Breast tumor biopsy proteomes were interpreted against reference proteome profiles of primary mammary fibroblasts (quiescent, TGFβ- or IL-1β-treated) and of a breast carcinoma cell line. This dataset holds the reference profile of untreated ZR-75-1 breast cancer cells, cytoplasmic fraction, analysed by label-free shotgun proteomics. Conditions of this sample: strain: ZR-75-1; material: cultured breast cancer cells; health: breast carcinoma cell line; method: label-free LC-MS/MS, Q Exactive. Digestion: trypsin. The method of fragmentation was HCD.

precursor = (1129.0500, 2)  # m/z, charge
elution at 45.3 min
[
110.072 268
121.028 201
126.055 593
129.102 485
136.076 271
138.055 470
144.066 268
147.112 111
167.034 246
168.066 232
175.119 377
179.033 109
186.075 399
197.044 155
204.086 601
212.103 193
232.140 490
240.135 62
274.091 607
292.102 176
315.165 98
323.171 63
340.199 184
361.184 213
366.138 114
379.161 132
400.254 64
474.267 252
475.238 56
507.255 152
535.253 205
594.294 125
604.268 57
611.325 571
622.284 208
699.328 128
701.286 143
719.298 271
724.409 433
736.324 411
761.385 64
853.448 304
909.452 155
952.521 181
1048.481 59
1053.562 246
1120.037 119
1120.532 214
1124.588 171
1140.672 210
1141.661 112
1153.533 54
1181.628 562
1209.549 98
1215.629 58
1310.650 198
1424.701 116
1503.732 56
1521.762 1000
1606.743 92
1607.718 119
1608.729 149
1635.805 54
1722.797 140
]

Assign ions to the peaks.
{"y1+": 175.119, "y2+": 232.140, "y3+": 361.184, "y4+": 474.267, "y5+": 611.325, "y6+": 724.409, "y7+": 853.448, "y8+": 952.521, "y9+": 1053.562, "y10+": 1124.588, "y11+": 1181.628, "y12+": 1310.650, "y13+": 1424.701, "y14+": 1521.762, "y14++": 761.385, "y15+": 1635.805, "b3+": 315.165, "b5+": 535.253, "b6+": 622.284, "b7+": 736.324, "y5-NH3+": 594.294, "y14-H2O+": 1503.732, "b6-H2O+": 604.268, "b7-NH3+": 719.298, "a5+": 507.255, "precursor-H2O++": 1120.037, "precursor-NH3++": 1120.532, "int NP": 212.103, "imm H": 110.072, "imm Y": 136.076}

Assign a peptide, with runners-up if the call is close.
KGEGYSNPNEGATVEIHLEGR (firm, 99%)

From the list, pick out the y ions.
y1, y2, y3, y4, y5, y6, y7, y8, y9, y10, y11, y12, y13, y14 and y15.